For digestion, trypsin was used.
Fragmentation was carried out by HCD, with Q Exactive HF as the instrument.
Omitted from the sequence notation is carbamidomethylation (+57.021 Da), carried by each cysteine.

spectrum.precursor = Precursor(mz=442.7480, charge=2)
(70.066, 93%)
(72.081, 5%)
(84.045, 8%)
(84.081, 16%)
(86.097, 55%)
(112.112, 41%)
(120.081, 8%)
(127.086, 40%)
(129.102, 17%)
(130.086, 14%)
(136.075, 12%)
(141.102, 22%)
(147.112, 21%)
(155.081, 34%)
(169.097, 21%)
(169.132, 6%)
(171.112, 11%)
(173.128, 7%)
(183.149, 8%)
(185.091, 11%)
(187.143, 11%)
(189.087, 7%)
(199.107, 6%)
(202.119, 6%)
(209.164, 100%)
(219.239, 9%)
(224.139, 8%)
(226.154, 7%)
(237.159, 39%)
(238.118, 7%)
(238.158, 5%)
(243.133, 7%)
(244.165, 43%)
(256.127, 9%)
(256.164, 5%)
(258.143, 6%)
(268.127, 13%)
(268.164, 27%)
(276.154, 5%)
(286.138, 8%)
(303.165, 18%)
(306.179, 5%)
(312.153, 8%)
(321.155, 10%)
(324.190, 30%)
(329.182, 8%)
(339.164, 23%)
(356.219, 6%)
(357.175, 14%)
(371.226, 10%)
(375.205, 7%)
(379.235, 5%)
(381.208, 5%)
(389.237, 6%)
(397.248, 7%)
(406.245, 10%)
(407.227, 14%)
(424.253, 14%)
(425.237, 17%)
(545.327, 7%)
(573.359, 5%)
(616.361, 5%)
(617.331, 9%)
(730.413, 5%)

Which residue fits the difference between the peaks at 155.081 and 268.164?
Spacing 113.083 -> leucine or isoleucine (L/I), residue mass 113.084.

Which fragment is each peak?
70.066 immonium P, 84.045 immonium E-H2O, 84.081 immonium K-NH3, 86.097 immonium L/I, 127.086 a2, 129.102 y1-H2O, 130.086 y1-NH3, 147.112 y1, 155.081 b2, 226.154 y2-H2O, 244.165 y2, 268.164 b3, 356.219 int IEL, 375.205 y3, 617.331 y5, 730.413 y6

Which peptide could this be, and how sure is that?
{"GPIELMPK": 0.99}